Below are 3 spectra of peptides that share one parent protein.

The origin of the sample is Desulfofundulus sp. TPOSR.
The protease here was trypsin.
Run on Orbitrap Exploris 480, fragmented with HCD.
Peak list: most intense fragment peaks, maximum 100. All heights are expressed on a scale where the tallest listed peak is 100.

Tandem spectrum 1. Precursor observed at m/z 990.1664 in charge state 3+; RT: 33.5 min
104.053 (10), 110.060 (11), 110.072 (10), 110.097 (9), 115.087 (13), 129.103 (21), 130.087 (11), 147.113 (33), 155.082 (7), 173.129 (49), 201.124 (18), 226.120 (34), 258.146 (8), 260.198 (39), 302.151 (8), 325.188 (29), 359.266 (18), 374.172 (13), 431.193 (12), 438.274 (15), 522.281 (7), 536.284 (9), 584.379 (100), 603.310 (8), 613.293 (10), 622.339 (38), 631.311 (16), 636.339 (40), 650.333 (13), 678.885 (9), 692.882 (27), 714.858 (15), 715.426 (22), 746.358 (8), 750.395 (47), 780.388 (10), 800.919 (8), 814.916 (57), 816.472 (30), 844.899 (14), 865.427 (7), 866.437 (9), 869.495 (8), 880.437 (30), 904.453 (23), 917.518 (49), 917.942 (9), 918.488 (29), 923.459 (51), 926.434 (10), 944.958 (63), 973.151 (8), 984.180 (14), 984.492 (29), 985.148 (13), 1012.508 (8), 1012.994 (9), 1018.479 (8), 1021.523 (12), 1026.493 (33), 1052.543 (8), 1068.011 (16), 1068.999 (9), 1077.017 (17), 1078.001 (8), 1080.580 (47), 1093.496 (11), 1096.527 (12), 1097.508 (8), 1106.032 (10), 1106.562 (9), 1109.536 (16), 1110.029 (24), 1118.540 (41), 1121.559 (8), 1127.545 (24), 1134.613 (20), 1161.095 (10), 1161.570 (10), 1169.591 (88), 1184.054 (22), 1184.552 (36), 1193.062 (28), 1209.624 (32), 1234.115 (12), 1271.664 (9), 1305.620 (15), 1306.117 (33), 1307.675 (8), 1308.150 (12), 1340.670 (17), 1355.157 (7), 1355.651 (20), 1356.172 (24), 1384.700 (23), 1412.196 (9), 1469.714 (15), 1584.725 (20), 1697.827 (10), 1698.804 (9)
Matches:
#1 SLGPFEPHRLHLDEMEYTTMPQVLK (prob. 0.99)
Peak identities: immonium M at 104.05; immonium H at 110.07; y1-H2O at 129.10; y1-NH3 at 130.09; y1 at 147.11; int(GP) at 155.08; a2 at 173.13; b2 at 201.12; int(PQ) at 226.12; b3 at 258.15; y2 at 260.20; int(GPF) at 302.15; int(PQV) at 325.19; y3 at 359.27; int(PFE) at 374.17; int(GPFE) at 431.19; int(PQVL) at 438.27; y5 at 584.38; b6-H2O at 613.29; b6 at 631.31; b11^2 at 636.34; b12^2 at 692.88; y6 at 715.43; b13^2 at 750.40; b14^2 at 814.92; y7 at 816.47; b8 at 865.43; b15^2 at 880.44; y22^3 at 904.45; y8 at 917.52; y15^2 at 917.94; y23^3 at 923.46; b16^2 at 944.96; p-NH3^3 at 984.49; b9 at 1021.52; b17^2 at 1026.49; y17^2 at 1052.54; b18-H2O^2 at 1068.01; b18^2 at 1077.02; y9 at 1080.58; b19-H2O^2 at 1118.54; b19^2 at 1127.55; b10 at 1134.61; y19-NH3^2 at 1161.10; y19^2 at 1169.59; b20-H2O^2 at 1184.05; b20-NH3^2 at 1184.55; b20^2 at 1193.06; y10 at 1209.62; y20^2 at 1234.12; b11 at 1271.66; b22^2 at 1305.62; b22^2 13C at 1306.12; y11 at 1340.67; b23^2 at 1355.16; b23^2 13C at 1355.65; y22^2 at 1356.17; y23^2 at 1384.70; y12 at 1469.71; y13 at 1584.73; y14 at 1697.83

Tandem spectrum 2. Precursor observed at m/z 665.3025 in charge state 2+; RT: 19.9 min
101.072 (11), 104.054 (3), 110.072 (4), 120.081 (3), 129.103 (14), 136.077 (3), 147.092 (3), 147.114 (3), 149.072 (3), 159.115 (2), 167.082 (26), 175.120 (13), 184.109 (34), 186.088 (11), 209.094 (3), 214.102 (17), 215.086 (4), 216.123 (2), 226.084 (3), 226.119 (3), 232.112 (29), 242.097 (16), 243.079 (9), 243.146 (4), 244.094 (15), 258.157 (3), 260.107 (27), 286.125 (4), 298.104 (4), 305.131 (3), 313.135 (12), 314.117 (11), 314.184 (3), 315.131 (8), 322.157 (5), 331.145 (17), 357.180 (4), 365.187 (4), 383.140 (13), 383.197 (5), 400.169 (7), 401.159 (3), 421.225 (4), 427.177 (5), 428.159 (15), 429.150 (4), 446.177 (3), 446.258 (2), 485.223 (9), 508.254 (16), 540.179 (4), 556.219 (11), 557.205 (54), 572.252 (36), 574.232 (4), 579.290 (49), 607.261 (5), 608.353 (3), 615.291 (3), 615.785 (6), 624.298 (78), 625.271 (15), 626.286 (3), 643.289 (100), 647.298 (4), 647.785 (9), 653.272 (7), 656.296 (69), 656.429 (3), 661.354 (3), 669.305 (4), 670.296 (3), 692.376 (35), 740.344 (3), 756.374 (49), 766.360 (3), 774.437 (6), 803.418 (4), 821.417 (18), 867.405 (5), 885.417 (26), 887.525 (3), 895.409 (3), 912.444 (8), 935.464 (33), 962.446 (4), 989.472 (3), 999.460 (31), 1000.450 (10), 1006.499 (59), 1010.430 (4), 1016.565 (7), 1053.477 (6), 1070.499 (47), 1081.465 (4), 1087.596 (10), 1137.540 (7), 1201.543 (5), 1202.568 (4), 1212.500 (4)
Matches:
#1 QMANEIASYM(+15.99)R (prob. 0.99)
Peak identities: a1 at 101.07; immonium M at 104.05; immonium Y at 136.08; y1 at 175.12; int(AN) at 186.09; int(NE-H2O) at 226.08; a2 at 232.11; b2-H2O at 242.10; b2-NH3 at 243.08; int(NE) at 244.09; y2-CH4SO at 258.16; b2 at 260.11; y2-NH3 at 305.13; b3-H2O at 313.14; b3-NH3 at 314.12; int(ANE) at 315.13; y2 at 322.16; b3 at 331.15; int(NEI) at 357.18; y3-CH4SO at 421.23; b4-H2O at 427.18; b4-NH3 at 428.16; y3 at 485.22; y4-CH4SO at 508.25; b5-H2O at 556.22; b5-NH3 at 557.21; y4 at 572.25; b5 at 574.23; y5-CH4SO at 579.29; y5 at 643.29; p-H2O^2 at 656.30; b6-H2O at 669.31; b6-NH3 at 670.30; y6-CH4SO at 692.38; b7-H2O at 740.34; y6 at 756.37; y7-CH4SO at 821.42; y7-H2O at 867.41; y7 at 885.42; y8-CH4SO at 935.46; y8 at 999.46; y9-CH4SO at 1006.50; y9-NH3 at 1053.48; y9 at 1070.50; y10-CH4SO at 1137.54; y10 at 1201.54

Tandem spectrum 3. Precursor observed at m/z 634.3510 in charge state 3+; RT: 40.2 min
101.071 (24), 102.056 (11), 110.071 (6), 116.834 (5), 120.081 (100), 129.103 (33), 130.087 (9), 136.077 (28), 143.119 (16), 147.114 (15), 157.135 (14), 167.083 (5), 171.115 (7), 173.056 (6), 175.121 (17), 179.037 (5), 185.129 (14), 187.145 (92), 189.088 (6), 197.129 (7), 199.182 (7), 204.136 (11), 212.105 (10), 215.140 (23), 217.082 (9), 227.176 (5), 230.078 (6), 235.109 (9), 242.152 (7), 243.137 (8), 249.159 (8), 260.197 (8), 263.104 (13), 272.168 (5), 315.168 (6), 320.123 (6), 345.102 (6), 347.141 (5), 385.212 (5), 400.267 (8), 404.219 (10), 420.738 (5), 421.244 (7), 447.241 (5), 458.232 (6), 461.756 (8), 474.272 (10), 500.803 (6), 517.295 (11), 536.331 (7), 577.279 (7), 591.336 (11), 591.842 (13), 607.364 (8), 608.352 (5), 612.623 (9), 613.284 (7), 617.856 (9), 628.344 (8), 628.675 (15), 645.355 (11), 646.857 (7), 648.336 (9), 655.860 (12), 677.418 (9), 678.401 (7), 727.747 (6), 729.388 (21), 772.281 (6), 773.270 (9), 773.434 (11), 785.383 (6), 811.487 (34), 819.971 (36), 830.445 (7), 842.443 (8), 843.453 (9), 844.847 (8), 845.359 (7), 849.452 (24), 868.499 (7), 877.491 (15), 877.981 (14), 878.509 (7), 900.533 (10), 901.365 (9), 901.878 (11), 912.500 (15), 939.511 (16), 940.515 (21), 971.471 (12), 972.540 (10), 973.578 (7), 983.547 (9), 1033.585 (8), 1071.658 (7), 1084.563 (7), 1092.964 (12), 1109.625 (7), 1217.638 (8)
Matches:
#1 FDGPPRVVALGFQLAEGK (prob. 0.99)
Peak identities: immonium Q at 101.07; immonium E at 102.06; immonium F at 120.08; y1-H2O at 129.10; y1-NH3 at 130.09; y1 at 147.11; y2 at 204.14; a2 at 235.11; int(ALG) at 242.15; b2 at 263.10; y3-H2O at 315.17; b3 at 320.12; b7^2 at 385.21; y4 at 404.22; y5 at 517.30; y12-H2O^2 at 607.36; p-H2O^3 at 628.34; p-NH3^3 at 628.68; y6 at 645.36; y16^2 at 819.97; y8 at 849.45; y17-H2O^2 at 868.50; y17^2 at 877.49; b17^2 at 877.98; b9 at 939.51; y10 at 1033.59; b11 at 1109.63

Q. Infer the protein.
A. Fructose-1,6-bisphosphate aldolase/phosphatase (fbp, A0A1M6EZI1, Desulfofundulus thermosubterraneus).

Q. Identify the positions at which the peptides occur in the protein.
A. FDGPPRVVALGFQLAEGK (284-301), QMANEIASYMR (319-329), SLGPFEPHRLHLDEMEYTTMPQVLK (330-354).

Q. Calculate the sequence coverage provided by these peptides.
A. 54 of 364 residues, which is 15%.